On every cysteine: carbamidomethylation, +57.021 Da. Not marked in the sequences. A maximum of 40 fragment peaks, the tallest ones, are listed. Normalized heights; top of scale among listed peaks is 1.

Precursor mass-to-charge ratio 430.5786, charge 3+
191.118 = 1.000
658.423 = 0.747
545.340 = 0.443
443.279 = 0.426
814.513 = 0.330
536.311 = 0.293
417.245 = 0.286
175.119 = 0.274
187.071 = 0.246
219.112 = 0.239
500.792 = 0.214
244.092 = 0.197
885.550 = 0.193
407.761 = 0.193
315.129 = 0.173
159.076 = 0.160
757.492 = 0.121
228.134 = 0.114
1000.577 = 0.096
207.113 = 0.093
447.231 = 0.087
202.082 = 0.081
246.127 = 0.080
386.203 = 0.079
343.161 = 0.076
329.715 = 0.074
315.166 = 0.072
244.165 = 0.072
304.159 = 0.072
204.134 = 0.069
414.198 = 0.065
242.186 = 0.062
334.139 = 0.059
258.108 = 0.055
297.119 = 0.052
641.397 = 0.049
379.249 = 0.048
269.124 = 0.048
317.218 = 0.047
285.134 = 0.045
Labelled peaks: 159.076: int. AD-28; 175.119: y1; 187.071: int. AD; 191.118: a2; 219.112: b2; 228.134: int. AGV; 242.186: int. LK; 244.092: int. DAG; 258.108: int. ADA; 304.159: y2; 315.129: int. ADAG; 329.715: y5^2+; 334.139: int. FAD; 343.161: int. DAGV; 379.249: y6^2+; 407.761: y7^2+; 417.245: y3; 443.279: y8^2+; 500.792: y9^2+; 536.311: y10^2+; 545.340: y4; 641.397: y5-17; 658.423: y5; 757.492: y6; 814.513: y7; 885.550: y8; 1000.577: y9
Rank 1: AFADAGVLKLER 99%
Modified residues: none
Molecular formula: C58H96N16O17
Calculated mass: 1288.7139 Da
Bond coverage: 10 of 11
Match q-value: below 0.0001
From protein: Gamma-glutamyltranspeptidase, putative (SPO3411, Q5LN01)
Location: 461-472
Species: Ruegeria pomeroyi

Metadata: Species in the dataset: Alteromonas macleodii and Ruegeria pomeroyi DSS-3. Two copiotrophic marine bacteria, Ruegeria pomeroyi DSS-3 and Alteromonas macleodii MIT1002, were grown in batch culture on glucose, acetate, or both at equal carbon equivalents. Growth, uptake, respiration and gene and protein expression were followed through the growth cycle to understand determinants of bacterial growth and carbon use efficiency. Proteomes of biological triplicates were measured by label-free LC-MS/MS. Experimental condition: strain: DSS-3; material: cells; medium: acetate. Proteins were subjected to digestion with trypsin. Which instrument? Orbitrap Fusion.